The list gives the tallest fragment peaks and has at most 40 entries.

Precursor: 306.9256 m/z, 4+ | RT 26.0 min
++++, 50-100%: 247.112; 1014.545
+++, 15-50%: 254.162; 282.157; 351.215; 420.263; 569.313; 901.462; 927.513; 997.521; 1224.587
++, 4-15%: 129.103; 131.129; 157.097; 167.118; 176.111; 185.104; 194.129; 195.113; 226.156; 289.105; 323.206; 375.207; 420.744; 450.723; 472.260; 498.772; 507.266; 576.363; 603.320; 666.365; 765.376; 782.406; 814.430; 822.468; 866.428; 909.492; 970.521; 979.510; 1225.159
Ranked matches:
1. LPSSTGRRHTL | highly likely, 90%
Calculated monoisotopic mass: 1223.6735 Da | Backbone bonds with an ion: 4 of 10 | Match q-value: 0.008 | From protein: Serine/threonine-protein kinase SIK1 (SIK1, P57059) | Residues: 464-474
Identified fragments: y4(3+) at 176.111 | y7(2+) at 420.744 | y9-H2O(2+) at 498.772 | y7-H2O at 822.468 | y8-H2O at 909.492 | y8 at 927.513 | y9-NH3 at 997.521 | y9 at 1014.545

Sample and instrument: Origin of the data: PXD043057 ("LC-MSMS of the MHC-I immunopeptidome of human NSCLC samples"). The origin of the sample is Homo sapiens. Sample conditions: material: lung tumor tissue; clinical group: non-small cell lung carcinoma; extract: MHC class I immunoprecipitation (W6/32), eluted peptides. The peptides were not produced by a protease digestion step. The spectra were recorded on orbitrap.